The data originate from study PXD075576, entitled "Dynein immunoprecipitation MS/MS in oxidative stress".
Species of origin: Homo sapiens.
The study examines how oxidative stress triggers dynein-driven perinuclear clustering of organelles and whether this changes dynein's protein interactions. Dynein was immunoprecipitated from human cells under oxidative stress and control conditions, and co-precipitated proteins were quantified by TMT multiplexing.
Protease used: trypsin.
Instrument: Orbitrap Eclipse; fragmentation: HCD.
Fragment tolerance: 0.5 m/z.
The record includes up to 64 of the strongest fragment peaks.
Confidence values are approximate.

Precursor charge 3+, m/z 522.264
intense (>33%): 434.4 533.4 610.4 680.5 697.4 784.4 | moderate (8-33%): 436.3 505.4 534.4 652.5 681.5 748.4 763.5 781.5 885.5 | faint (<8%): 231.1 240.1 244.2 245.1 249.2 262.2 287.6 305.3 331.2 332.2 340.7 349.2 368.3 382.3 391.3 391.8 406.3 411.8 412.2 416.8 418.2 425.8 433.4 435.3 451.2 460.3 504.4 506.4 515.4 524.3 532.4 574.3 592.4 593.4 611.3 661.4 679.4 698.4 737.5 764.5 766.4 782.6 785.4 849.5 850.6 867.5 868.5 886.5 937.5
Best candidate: [TMTpro]-EVFTSSSSSSSR
Conf.: confident
Runners-up: -
Modified residues: a TMTpro tag on the N-terminus; Elemental formula: C58[13C]7H106N16[15N]2O26; Calculated mass: 1563.7701 Da; Bonds covered: 7 of 11; Source protein: Keratin, type I cytoskeletal 16 (KRT16, P08779); Position in protein: 442-453; Precursor neutral mass: 1563.770 Da; Residues the ladder does not order: S9-R12
Labelled peaks: b1 = 434.4, b1 M+1 = 435.3, y4 = 436.3, a2 = 505.4, b2-18 = 515.4, b2 = 533.4, b2 M+1 = 534.4, y6 = 610.4, y6 M+1 = 611.3, a3 or b10^2 = 652.5, b3 = 680.5, b3 M+1 = 681.5, y7 = 697.4, y7 M+1 = 698.4, b4-18 = 763.5, b4-18 M+1 = 764.5, b4 = 781.5, b4 M+1 = 782.6, y8 = 784.4, y8 M+1 = 785.4, b5 = 868.5, y9 = 885.5, y9 M+1 = 886.5, b6-18 = 937.5